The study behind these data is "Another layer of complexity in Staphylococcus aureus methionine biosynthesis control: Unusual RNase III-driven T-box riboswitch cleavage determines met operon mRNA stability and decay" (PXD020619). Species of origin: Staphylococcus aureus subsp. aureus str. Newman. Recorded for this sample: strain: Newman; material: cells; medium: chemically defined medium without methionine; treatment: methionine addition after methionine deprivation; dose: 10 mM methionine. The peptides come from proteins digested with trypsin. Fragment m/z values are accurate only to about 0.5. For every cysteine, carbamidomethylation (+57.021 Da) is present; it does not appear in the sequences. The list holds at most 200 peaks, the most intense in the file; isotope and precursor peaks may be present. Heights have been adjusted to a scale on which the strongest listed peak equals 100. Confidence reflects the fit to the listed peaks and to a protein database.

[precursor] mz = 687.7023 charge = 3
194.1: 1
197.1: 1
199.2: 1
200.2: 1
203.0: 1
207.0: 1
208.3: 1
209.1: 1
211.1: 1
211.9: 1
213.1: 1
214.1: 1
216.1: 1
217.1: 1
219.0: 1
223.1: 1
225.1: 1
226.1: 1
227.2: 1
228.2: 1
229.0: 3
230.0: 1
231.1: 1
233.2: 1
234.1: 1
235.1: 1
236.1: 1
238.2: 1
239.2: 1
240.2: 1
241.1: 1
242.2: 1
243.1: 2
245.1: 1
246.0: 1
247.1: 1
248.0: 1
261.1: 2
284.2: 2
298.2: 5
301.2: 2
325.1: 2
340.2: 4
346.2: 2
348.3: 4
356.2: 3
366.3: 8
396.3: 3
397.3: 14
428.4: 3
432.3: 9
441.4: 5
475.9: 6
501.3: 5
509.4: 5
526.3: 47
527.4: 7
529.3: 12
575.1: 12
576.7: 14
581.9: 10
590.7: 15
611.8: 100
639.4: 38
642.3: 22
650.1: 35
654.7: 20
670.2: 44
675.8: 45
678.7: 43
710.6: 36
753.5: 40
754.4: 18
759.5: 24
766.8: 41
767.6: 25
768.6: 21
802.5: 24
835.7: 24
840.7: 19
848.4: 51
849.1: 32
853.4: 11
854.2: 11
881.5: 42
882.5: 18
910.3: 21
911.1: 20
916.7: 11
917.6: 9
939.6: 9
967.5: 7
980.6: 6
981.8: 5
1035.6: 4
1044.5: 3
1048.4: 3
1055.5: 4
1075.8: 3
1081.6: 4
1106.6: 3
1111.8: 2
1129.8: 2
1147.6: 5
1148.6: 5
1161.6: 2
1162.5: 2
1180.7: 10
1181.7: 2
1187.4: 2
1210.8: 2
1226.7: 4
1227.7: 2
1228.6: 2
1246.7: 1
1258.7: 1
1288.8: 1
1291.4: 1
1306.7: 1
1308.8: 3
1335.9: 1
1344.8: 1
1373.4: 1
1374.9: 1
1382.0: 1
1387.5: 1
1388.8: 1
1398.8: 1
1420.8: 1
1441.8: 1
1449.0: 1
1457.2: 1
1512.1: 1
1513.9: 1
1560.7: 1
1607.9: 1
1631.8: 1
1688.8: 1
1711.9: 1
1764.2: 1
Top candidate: IDHYLGK(+8)DMVQNIEVLR(+10), 99%
Modifications: a heavy SILAC label on K7 and a heavy SILAC label on R17
Chemical formula: C78[13C]12H147N19[15N]6O27S
Calculated mass: 2060.0844 Da
Matched intensity: 54%
Backbone bonds with an ion: 14 of 16
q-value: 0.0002
Precursor neutral mass: 2060.085 Da
Interpreted peaks: 229.0 = b(2), 298.2 = y(2), 348.3 = b(3)-H2O, 366.3 = b(3), 397.3 = y(3), 441.4 = y(7)++, 475.9 = b(8)++, 501.3 = a(4), 526.3 = y(4), 527.4 = y(4) isotope, 529.3 = b(4), 581.9 = b(10)-H2O++, 590.7 = b(10)++, 611.8 = y(15)+++, 639.4 = y(5), 642.3 = b(5), 650.1 = y(16)+++, 654.7 = b(11)++, 710.6 = y(12)++, 753.5 = y(6), 754.4 = y(6) isotope, 759.5 = b(13)-H2O++, 766.8 = y(13)++, 848.4 = y(14)++, 881.5 = y(7), 980.6 = y(8), 1081.6 = b(9), 1111.8 = y(9), 1180.7 = b(10), 1181.7 = b(10) isotope, 1226.7 = y(10), 1227.7 = y(10) isotope